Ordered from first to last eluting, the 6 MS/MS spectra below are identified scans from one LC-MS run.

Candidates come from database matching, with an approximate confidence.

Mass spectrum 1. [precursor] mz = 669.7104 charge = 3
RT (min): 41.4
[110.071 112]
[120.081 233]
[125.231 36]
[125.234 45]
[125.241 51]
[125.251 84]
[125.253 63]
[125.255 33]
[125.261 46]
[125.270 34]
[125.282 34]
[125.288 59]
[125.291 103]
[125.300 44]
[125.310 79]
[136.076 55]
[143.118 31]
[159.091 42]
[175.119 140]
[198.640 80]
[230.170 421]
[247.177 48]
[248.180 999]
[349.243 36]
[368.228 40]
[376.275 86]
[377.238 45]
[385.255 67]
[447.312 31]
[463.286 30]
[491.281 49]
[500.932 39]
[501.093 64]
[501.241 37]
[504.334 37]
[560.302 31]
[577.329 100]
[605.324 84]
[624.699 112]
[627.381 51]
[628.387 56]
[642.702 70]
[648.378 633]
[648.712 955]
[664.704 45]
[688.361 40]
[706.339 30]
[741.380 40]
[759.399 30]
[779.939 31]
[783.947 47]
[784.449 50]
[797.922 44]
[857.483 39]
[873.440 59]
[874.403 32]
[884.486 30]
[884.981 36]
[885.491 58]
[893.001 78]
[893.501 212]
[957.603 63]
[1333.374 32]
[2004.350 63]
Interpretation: (+229.16)-FNNM(+15.99)ANINTK(+229.16)PLR (prob. 0.90)
Modifications: a TMT 6/10/11-plex tag on the N-terminus, oxidation on M4 and a TMT 6/10/11-plex tag on K10
Formula: C82[13C]8H149N23[15N]2O24S
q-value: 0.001
Residues whose order the peaks leave open: A5-I7, N8-K10, P11-L12
Peak annotations:
y(1)	175.119
y(3)	385.255
y(6)	957.603
y(9)(2+)	628.387
b(1)	377.238
b(2)	491.281
b(3)	605.324
y(3)-17	368.228
b(4)-64	688.361
b(5)-64	759.399
b(6)-64	873.440
a(1)	349.243
a(2)	463.286
a(3)	577.329
p-64(3+)	648.378
imm F	120.081
intact tag	230.170
p-64(3+)+i	648.712

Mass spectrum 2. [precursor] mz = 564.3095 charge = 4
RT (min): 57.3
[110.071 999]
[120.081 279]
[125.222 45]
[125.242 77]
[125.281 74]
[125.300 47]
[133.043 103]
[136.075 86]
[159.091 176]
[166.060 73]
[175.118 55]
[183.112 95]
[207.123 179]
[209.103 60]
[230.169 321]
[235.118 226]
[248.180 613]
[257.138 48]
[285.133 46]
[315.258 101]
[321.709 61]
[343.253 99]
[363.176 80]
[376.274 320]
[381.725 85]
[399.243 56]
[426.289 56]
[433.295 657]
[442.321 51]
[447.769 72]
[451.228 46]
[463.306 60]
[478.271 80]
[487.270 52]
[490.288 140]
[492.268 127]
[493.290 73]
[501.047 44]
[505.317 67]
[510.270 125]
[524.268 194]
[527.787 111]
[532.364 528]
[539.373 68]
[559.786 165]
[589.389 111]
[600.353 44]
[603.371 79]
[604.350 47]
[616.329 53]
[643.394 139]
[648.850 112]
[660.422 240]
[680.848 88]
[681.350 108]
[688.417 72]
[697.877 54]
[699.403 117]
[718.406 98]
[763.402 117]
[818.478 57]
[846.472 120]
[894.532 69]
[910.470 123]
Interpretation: (+229.16)-IM(+15.99)IC(+57.02)FHALEPHQVGK(+229.16) (prob. 0.99)
Modifications: a TMT 6/10/11-plex tag on the N-terminus, oxidation on M2, carbamidomethylation on C4 and a TMT 6/10/11-plex tag on K15
Formula: C96[13C]8H166N24[15N]2O25S2
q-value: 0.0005
Residues whose order the peaks leave open: none
Peak annotations:
y(1)	376.274
y(2)	433.295
y(3)	532.364
y(4)	660.422
y(5)(2+)	399.243
y(6)	894.532
y(6)(2+)	447.769
y(9)(2+)	604.350
b(1)	343.253
b(2)	490.288
b(3)	603.371
b(4)	763.402
b(5)	910.470
b(6)(2+)	524.268
b(7)(2+)	559.786
b(8)(2+)	616.329
b(9)(2+)	680.848
y(4)-17	643.394
b(2)-64	426.289
b(3)-64	539.373
b(4)-64	699.403
b(5)-64	846.472
a(1)	315.258
internal PH-28	207.123
internal HA	209.103
internal PH	235.118
internal FH-28	257.138
internal FH	285.133
internal PHQ	363.176
internal HALE	451.228
imm H	110.071
imm F	120.081
imm C(cam)	133.043
intact tag	230.169
b(9)(2+)+i	681.350

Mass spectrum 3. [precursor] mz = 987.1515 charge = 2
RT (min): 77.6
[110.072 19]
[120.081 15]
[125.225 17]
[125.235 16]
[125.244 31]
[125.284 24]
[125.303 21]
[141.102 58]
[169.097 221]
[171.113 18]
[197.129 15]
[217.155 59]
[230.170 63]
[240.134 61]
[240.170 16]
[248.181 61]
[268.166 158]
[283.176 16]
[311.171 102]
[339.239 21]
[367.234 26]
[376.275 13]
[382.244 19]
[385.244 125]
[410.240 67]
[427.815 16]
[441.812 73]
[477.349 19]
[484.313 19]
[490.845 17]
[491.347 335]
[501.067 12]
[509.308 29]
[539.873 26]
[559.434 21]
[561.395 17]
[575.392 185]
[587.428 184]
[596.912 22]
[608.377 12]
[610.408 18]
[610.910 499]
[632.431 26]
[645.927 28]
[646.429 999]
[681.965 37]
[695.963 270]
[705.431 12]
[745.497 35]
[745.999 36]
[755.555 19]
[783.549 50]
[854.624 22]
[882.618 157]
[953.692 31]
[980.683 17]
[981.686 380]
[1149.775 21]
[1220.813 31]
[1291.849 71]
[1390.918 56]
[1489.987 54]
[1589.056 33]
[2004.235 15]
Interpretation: (+229.16)-K(+229.16)PVVVPAAAVVVPAVV (prob. 0.99)
Modifications: a TMT 6/10/11-plex tag on the N-terminus and a TMT 6/10/11-plex tag on K1
Formula: C89[13C]8H167N19[15N]2O21
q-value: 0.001
Residues whose order the peaks leave open: P2-V3, P6-A7, P13-A14
Peak annotations:
y(2)	217.155
y(4)	385.244
y(5)	484.313
b(1)	587.428
b(3)	783.549
b(4)	882.618
b(5)	981.686
b(7)	1149.775
b(8)	1220.813
b(8)(2+)	610.910
b(9)	1291.849
b(9)(2+)	646.429
b(10)	1390.918
b(10)(2+)	695.963
b(11)	1489.987
b(11)(2+)	745.497
b(12)	1589.056
y(4)-18	367.234
a(1)	559.434
a(3)	755.555
a(4)	854.624
a(5)	953.692
internal PA-28	141.102
internal PA	169.097
internal AV	171.113
internal PV	197.129
internal PAA	240.134
internal VPA	268.166
internal PAAA	311.171
internal PAAAV	410.240
internal PAAAVV	509.308
intact tag	230.170
b(11)(2+)+i	745.999

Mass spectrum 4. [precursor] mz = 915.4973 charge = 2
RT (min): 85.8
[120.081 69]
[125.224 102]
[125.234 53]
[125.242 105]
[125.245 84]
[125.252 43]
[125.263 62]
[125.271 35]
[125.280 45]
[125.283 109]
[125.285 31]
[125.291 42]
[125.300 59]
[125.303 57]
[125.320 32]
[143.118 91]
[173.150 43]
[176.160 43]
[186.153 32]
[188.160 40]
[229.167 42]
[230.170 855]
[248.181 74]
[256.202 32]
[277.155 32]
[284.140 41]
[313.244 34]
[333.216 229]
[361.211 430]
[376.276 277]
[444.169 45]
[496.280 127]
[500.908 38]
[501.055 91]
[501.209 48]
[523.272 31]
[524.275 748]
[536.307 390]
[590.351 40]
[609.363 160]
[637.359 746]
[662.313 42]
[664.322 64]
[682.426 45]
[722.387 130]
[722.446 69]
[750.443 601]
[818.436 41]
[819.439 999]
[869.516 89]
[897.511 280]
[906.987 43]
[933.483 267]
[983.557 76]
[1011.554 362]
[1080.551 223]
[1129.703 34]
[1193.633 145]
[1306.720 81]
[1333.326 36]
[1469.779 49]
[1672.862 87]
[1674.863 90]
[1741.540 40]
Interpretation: (+229.16)-MYLLFNPWC(+57.02)K(+229.16) (prob. 0.99)
Modifications: a TMT 6/10/11-plex tag on the N-terminus, carbamidomethylation on C9 and a TMT 6/10/11-plex tag on K10
Formula: C82[13C]8H134N16[15N]2O18S2
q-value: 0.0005
Residues whose order the peaks leave open: none
Peak annotations:
y(1)	376.276
y(2)	536.307
y(3)	722.387
y(4)	819.439
y(5)	933.483
y(6)	1080.551
y(7)	1193.633
y(8)	1306.720
y(9)	1469.779
b(1)	361.211
b(2)	524.275
b(3)	637.359
b(4)	750.443
b(5)	897.511
b(6)	1011.554
a(1)	333.216
a(2)	496.280
a(3)	609.363
a(4)	722.446
a(5)	869.516
a(6)	983.557
p-17(2+)	906.987
internal YL	277.155
internal PW	284.140
internal PWC(+57.02)	444.169
imm F	120.081
intact tag	230.170

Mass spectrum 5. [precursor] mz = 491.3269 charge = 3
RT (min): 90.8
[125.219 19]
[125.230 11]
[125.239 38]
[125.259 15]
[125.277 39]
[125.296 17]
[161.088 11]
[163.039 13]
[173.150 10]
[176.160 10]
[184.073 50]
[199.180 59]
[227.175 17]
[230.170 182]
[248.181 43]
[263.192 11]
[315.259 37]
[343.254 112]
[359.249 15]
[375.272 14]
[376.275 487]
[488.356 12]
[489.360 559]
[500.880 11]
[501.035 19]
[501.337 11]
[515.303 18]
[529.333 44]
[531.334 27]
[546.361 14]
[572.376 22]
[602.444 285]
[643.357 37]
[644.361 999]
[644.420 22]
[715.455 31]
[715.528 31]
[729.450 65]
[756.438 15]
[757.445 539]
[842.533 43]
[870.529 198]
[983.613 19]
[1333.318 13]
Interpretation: (+229.16)-LWDLLLLK(+229.16) (prob. 0.99)
Modifications: a TMT 6/10/11-plex tag on the N-terminus and a TMT 6/10/11-plex tag on K8
Formula: C67[13C]8H124N12[15N]2O15
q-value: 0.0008
Residues whose order the peaks leave open: none
Peak annotations:
y(1)	376.275
y(2)	489.360
y(3)	602.444
y(4)	715.528
b(1)	343.254
b(2)	529.333
b(3)	644.361
b(4)	757.445
b(5)	870.529
b(6)	983.613
y(1)-17	359.249
a(1)	315.259
a(2)	501.337
a(4)	729.450
a(5)	842.533
internal LL-28	199.180
internal LL	227.175
intact tag	230.170

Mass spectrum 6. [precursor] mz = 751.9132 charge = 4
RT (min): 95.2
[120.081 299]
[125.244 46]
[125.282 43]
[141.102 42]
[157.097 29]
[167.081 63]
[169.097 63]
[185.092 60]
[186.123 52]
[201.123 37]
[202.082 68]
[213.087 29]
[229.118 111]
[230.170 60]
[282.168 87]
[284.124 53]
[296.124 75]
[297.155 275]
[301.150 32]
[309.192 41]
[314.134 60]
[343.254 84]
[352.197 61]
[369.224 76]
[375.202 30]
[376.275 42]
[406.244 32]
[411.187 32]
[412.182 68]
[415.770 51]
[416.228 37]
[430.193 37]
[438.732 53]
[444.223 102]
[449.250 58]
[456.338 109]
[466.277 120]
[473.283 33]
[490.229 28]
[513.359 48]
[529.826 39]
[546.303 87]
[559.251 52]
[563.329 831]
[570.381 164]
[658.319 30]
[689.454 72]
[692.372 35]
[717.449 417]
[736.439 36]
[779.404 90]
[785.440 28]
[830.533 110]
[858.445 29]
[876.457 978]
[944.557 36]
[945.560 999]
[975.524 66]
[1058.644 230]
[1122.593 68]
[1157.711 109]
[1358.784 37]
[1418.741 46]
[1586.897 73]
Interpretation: (+229.16)-LIGGFLDIVSNIDPAQFVPSEPPPPR (prob. 0.99)
Modifications: a TMT 6/10/11-plex tag on the N-terminus
Formula: C137[13C]4H219N32[15N]O39
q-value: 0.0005
Residues whose order the peaks leave open: S10-N11, I12-D13, P14-Q16, P24-R26
Peak annotations:
y(3)	369.224
y(4)	466.277
y(5)	563.329
y(5)(2+)	282.168
y(6)	692.372
y(7)	779.404
y(8)	876.457
y(8)(2+)	438.732
y(9)	975.524
y(10)	1122.593
y(13)	1418.741
b(1)	343.254
b(2)	456.338
b(3)	513.359
b(4)	570.381
b(5)	717.449
b(6)	830.533
b(7)	945.560
b(8)	1058.644
b(9)	1157.711
b(11)	1358.784
b(13)	1586.897
y(3)-17	352.197
y(4)-17	449.250
y(5)-17	546.303
y(8)-18	858.445
a(5)	689.454
internal PA-28	141.102
internal PS-28	157.097
internal PS-18	167.081
internal PA	169.097
internal PS	185.092
internal LD-28	201.123
internal SN	202.082
internal DP	213.087
internal LD	229.118
internal DPA	284.124
internal PSE-18	296.124
internal PAQ	297.155
internal VSN	301.150
internal PSE	314.134
internal QFV	375.202
internal PSEP	411.187
internal DPAQ	412.182
internal SNID	430.193
internal PAQF	444.223
imm F	120.081
intact tag	230.170

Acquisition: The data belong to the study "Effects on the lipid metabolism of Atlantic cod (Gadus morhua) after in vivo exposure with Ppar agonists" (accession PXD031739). The sample material stems from Gadus morhua. Sample conditions: material: liver. Digestion enzyme: trypsin. Acquired on Q Exactive with HCD.